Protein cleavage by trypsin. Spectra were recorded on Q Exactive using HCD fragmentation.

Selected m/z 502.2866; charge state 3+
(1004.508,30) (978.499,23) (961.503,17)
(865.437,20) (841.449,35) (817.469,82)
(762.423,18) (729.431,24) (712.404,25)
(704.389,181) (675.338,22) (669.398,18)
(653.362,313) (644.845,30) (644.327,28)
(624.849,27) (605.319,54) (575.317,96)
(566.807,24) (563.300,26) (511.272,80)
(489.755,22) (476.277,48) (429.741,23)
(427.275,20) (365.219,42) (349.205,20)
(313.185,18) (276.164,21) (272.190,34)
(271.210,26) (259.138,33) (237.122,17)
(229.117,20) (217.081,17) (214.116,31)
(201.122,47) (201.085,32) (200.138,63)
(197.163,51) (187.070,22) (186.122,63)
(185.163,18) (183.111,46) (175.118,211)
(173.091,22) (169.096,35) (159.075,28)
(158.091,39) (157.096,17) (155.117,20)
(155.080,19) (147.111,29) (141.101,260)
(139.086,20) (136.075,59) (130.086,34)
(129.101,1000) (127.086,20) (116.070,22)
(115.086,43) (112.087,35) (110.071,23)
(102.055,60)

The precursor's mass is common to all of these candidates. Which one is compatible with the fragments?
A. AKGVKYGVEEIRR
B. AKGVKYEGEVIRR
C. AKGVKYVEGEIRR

(B)

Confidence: confident, 99%
Assignments:
E immonium 102.055
R-NH3 immonium 112.087
Y immonium 136.075
y1-NH3 158.091
y1 175.118
b2-NH3 183.111
b2 200.138
y4++ 272.190
y6++ 365.219
y3-NH3 427.275
y7++ 429.741
y8++ 511.272
y9-NH3++ 566.807
y9++ 575.317
y10++ 624.849
y11-NH3++ 644.845
y11++ 653.362
y6-NH3 712.404
y6 729.431
y7-NH3 841.449
y8-NH3 1004.508